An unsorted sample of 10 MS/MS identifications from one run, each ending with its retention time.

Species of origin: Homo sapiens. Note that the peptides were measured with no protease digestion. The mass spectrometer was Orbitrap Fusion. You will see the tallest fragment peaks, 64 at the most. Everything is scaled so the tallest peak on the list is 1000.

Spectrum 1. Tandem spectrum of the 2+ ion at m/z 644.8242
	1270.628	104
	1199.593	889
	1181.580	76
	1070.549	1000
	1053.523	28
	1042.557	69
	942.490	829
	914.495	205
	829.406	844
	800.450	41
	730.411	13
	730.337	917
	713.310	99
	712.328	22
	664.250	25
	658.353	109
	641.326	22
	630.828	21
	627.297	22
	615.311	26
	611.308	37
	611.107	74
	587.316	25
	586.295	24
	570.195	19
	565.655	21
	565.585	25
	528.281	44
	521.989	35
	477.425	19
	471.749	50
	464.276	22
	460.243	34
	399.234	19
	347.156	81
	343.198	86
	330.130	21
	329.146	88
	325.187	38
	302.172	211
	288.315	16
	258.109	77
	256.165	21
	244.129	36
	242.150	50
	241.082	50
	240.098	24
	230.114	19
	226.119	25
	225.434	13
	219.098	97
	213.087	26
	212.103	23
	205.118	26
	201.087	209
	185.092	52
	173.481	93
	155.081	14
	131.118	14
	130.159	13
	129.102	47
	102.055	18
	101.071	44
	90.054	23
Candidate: RLEESDVLQEA
Match probability: 99%
Explained peaks: {"90.054": "y1", "219.098": "y2", "347.156": "y3", "460.243": "y4", "399.234": "b3", "528.281": "b4", "615.311": "b5", "730.337": "b6", "829.406": "b7", "942.490": "b8", "471.749": "b8^2+", "1070.549": "b9", "1199.593": "b10", "201.087": "y2-H2O", "329.146": "y3-H2O", "330.130": "y3-NH3", "712.328": "b6-H2O", "713.310": "b6-NH3", "1053.523": "b9-NH3", "1181.580": "b10-H2O", "587.316": "a5", "914.495": "a8", "1042.557": "a9", "230.114": "int(QE-CO)", "240.098": "int(QE-H2O)", "242.150": "int(LQ)", "258.109": "int(QE)", "101.071": "imm(Q)", "102.055": "imm(E)"}
Elution time: 52.1 minutes

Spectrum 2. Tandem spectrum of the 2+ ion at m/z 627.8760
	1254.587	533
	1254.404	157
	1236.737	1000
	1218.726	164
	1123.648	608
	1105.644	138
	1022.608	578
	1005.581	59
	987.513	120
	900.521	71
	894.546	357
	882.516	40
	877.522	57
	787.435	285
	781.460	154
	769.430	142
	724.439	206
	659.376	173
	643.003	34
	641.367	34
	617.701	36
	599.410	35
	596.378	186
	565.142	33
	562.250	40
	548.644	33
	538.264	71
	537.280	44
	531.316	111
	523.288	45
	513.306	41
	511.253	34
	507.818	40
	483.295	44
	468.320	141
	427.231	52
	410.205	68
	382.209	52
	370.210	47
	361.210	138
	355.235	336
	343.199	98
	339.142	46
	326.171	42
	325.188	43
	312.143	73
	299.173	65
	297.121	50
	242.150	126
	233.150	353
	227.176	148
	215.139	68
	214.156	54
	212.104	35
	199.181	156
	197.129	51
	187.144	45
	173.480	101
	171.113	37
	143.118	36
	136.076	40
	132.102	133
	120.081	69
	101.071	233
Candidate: LLQIQQGLQTL
Match probability: 99%
Explained peaks: {"132.102": "y1", "233.150": "y2", "361.210": "y3", "531.316": "y5", "659.376": "y6", "787.435": "y7", "900.521": "y8", "227.176": "b2", "355.235": "b3", "468.320": "b4", "596.378": "b5", "724.439": "b6", "781.460": "b7", "894.546": "b8", "1022.608": "b9", "1123.648": "b10", "215.139": "y2-H2O", "343.199": "y3-H2O", "513.306": "y5-H2O", "641.367": "y6-H2O", "769.430": "y7-H2O", "877.522": "b8-NH3", "1005.581": "b9-NH3", "1105.644": "b10-H2O", "199.181": "a2", "143.118": "int(GL-CO)", "171.113": "int(GL)", "214.156": "int(LQ-CO)", "242.150": "int(LQ)", "299.173": "int(QGL)", "370.210": "int(QIQ)", "427.231": "int(IQQG)", "483.295": "int(LQIQ)", "101.071": "imm(Q)"}
Elution time: 89.1 minutes

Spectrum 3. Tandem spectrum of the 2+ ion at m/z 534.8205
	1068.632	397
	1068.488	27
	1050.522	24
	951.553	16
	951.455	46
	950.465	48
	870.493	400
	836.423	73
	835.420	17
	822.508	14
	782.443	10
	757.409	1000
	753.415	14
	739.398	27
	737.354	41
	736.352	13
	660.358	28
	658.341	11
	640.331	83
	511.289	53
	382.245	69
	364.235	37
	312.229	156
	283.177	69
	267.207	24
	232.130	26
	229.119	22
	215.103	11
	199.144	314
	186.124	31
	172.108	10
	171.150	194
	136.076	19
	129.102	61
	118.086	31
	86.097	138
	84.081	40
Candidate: VVIPGKVEEV
Match probability: 99%
Explained peaks: {"118.086": "y1", "660.358": "y6", "757.409": "y7", "870.493": "y8", "199.144": "b2", "312.229": "b3", "822.508": "b8", "951.553": "b9", "229.119": "y2-H2O", "739.398": "y7-H2O", "171.150": "a2", "1068.632": "precursor", "186.124": "int(GK)", "283.177": "int(PGK)", "382.245": "int(PGKV)", "511.289": "int(PGKVE)", "640.331": "int(PGKVEE)", "84.081": "imm(K-NH3)", "86.097": "imm(L/I)"}
Elution time: 52.9 minutes

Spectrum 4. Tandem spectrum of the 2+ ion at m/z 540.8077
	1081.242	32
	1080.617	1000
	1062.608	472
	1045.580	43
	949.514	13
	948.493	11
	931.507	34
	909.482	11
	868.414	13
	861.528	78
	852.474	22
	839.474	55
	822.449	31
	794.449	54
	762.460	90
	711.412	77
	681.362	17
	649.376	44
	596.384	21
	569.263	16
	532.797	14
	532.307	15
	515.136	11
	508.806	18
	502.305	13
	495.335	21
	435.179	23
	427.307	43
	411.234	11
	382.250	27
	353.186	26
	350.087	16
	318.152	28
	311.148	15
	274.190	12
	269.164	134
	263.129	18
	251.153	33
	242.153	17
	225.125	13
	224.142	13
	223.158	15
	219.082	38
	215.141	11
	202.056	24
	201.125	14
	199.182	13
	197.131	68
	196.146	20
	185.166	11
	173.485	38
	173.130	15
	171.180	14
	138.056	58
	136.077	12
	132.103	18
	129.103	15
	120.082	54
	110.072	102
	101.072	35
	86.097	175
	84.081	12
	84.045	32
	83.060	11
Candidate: QLQDTLIHL
Match probability: 99%
Explained peaks: {"132.103": "y1", "269.164": "y2", "382.250": "y3", "495.335": "y4", "596.384": "y5", "711.412": "y6", "839.474": "y7", "242.153": "b2", "949.514": "b8", "251.153": "y2-H2O", "822.449": "y7-NH3", "411.234": "y7-H2O^2+", "224.142": "b2-H2O", "225.125": "b2-NH3", "353.186": "b3-NH3", "569.263": "b5-NH3", "681.362": "b6-H2O", "794.449": "b7-H2O", "931.507": "b8-H2O", "101.072": "a1", "1080.617": "precursor", "84.045": "imm(Q-NH3)", "86.097": "imm(L/I)", "110.072": "imm(H)"}
Elution time: 75.3 minutes

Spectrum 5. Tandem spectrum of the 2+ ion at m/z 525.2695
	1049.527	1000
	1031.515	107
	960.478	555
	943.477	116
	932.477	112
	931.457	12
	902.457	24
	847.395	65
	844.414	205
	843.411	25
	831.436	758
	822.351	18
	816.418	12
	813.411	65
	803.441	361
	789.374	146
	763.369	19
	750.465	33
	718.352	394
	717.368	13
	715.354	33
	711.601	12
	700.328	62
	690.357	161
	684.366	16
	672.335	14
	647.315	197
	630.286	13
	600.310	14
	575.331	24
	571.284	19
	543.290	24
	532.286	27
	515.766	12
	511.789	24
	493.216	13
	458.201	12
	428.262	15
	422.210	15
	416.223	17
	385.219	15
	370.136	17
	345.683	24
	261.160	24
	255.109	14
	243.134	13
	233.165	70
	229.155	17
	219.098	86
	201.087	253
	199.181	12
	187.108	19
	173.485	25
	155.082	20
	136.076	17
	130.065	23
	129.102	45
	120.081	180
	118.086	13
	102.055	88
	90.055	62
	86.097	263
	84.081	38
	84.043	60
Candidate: FLDRDAIEA
Match probability: 99%
Explained peaks: {"90.055": "y1", "219.098": "y2", "789.374": "y7", "902.457": "y8", "261.160": "b2", "532.286": "b4", "647.315": "b5", "718.352": "b6", "831.436": "b7", "416.223": "b7^2+", "960.478": "b8", "201.087": "y2-H2O", "630.286": "b5-NH3", "233.165": "a2", "690.357": "a6", "803.441": "a7", "1049.527": "precursor", "243.134": "int(IE)", "385.219": "int(LDR)", "458.201": "int(DRDA)", "84.043": "imm(E-H2O)", "86.097": "imm(L/I)", "102.055": "imm(E)", "120.081": "imm(F)"}
Elution time: 53.6 minutes

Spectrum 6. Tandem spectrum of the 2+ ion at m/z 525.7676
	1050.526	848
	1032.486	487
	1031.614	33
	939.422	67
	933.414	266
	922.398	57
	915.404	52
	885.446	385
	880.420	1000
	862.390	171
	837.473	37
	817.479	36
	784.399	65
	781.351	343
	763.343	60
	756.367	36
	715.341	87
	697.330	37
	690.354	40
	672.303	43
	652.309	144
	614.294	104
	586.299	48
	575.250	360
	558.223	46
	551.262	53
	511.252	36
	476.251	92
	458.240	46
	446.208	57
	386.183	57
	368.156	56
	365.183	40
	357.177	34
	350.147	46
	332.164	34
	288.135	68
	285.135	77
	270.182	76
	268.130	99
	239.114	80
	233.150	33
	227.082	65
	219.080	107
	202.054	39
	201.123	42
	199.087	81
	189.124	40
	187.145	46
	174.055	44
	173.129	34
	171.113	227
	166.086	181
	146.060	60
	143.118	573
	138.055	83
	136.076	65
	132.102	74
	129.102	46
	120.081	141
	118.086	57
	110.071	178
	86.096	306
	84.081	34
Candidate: GIVETHFTF
Match probability: 99%
Explained peaks: {"166.086": "y1", "551.262": "y4", "652.309": "y5", "781.351": "y6", "880.420": "y7", "171.113": "b2", "270.182": "b3", "784.399": "b7", "885.446": "b8", "763.343": "y6-H2O", "143.118": "a2", "1050.526": "precursor", "239.114": "int(TH)", "285.135": "int(HF)", "350.147": "int(ETH-H2O)", "368.156": "int(ETH)", "386.183": "int(THF)", "86.096": "imm(L/I)", "110.071": "imm(H)", "120.081": "imm(F)"}
Elution time: 73.4 minutes

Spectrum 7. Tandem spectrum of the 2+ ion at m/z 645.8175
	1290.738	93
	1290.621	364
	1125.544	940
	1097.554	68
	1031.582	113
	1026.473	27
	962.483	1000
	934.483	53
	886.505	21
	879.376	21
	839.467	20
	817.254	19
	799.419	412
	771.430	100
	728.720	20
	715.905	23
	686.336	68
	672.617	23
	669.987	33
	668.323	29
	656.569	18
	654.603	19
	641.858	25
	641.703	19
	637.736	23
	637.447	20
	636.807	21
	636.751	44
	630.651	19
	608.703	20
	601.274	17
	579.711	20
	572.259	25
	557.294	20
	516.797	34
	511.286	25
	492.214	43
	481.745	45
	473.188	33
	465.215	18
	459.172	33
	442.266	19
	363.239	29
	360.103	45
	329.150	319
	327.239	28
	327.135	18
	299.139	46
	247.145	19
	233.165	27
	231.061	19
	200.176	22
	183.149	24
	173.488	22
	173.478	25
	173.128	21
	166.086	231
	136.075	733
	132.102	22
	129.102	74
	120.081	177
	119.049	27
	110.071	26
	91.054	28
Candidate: KVVDDEIYYF
Match probability: 99%
Explained peaks: {"166.086": "y1", "329.150": "y2", "492.214": "y3", "327.239": "b3", "442.266": "b4", "557.294": "b5", "686.336": "b6", "799.419": "b7", "962.483": "b8", "481.745": "b8^2+", "1125.544": "b9", "668.323": "b6-H2O", "200.176": "a2", "771.430": "a7", "934.483": "a8", "1097.554": "a9", "636.807": "precursor-H2O^2+", "1290.621": "precursor", "231.061": "int(DD)", "299.139": "int(YY-CO)", "327.135": "int(YY)", "360.103": "int(DDE)", "459.172": "int(VDDE)", "473.188": "int(DDEI)", "120.081": "imm(F)", "136.075": "imm(Y)"}
Elution time: 76.0 minutes

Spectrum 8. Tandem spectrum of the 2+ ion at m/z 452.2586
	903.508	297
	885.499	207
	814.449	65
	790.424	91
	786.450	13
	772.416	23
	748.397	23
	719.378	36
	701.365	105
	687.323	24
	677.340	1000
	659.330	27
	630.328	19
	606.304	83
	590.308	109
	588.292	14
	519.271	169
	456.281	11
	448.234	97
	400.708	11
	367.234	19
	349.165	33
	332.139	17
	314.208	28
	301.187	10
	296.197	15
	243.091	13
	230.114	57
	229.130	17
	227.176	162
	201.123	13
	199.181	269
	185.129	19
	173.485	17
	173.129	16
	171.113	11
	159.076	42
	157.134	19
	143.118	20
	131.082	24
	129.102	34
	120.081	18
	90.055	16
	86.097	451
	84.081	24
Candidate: LLSAAVCRA
Match probability: 99%
Explained peaks: {"90.055": "y1", "349.165": "y3", "448.234": "y4", "519.271": "y5", "590.308": "y6", "677.340": "y7", "790.424": "y8", "227.176": "b2", "314.208": "b3", "456.281": "b5", "229.130": "y2-NH3", "332.139": "y3-NH3", "659.330": "y7-H2O", "772.416": "y8-H2O", "296.197": "b3-H2O", "367.234": "b4-H2O", "199.181": "a2", "903.508": "precursor", "131.082": "int(SA-CO)", "143.118": "int(AV-CO)", "159.076": "int(SA)", "171.113": "int(AV)", "173.129": "int(LS-CO)", "201.123": "int(LS)", "230.114": "int(SAA)", "86.097": "imm(L/I)"}
Elution time: 46.7 minutes

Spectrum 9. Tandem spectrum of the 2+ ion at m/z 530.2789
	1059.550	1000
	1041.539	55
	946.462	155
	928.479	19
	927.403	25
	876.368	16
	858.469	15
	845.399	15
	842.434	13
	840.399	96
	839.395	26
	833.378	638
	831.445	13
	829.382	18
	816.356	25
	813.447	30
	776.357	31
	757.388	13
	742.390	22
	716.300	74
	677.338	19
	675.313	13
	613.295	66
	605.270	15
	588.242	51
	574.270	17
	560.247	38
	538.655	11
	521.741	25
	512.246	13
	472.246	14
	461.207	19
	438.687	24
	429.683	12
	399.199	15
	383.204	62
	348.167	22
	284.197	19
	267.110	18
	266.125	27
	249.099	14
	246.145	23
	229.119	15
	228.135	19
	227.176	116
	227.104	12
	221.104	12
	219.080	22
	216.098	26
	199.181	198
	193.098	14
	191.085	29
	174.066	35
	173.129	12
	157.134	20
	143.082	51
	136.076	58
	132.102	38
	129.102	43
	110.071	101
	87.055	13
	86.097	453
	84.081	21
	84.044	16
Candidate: ILGYTEHQV
Match probability: 99%
Explained peaks: {"246.145": "y2", "383.204": "y3", "512.246": "y4", "613.295": "y5", "776.357": "y6", "833.378": "y7", "946.462": "y8", "227.176": "b2", "284.197": "b3", "228.135": "y2-H2O", "229.119": "y2-NH3", "816.356": "y7-NH3", "199.181": "a2", "1059.550": "precursor", "249.099": "int(EH-H2O)", "266.125": "int(HQ)", "267.110": "int(EH)", "84.044": "imm(E-H2O)", "86.097": "imm(L/I)", "110.071": "imm(H)", "136.076": "imm(Y)"}
Elution time: 47.8 minutes

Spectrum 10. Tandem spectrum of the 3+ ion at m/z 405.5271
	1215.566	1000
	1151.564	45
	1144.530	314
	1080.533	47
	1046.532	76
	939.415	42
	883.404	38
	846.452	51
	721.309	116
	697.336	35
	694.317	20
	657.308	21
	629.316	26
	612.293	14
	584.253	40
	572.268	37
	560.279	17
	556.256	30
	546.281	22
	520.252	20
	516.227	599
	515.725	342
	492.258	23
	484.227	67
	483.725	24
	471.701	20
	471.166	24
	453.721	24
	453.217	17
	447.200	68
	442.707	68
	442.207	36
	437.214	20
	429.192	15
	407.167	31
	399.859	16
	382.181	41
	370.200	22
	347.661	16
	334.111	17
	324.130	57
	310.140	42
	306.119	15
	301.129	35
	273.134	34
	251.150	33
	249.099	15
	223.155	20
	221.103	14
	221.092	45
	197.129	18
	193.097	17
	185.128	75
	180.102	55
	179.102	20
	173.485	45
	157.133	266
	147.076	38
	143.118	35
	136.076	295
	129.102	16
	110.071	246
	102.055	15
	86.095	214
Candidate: ALM[Oxidation]GEHIHYGA
Match probability: 99%
Explained peaks: {"147.076": "y2", "310.140": "y3", "447.200": "y4", "560.279": "y5", "697.336": "y6", "883.404": "y8", "442.207": "y8^2+", "515.725": "y9^2+", "572.268": "y10^2+", "185.128": "b2", "453.217": "b8^2+", "483.725": "y9-CH4SO^2+", "157.133": "a2", "306.119": "int(GEH-H2O)", "324.130": "int(GEH)", "437.214": "int(GEHI)", "471.166": "int(M[Oxidation]GEH)", "86.095": "imm(L/I)", "102.055": "imm(E)", "110.071": "imm(H)", "136.076": "imm(Y)"}
Elution time: 33.2 minutes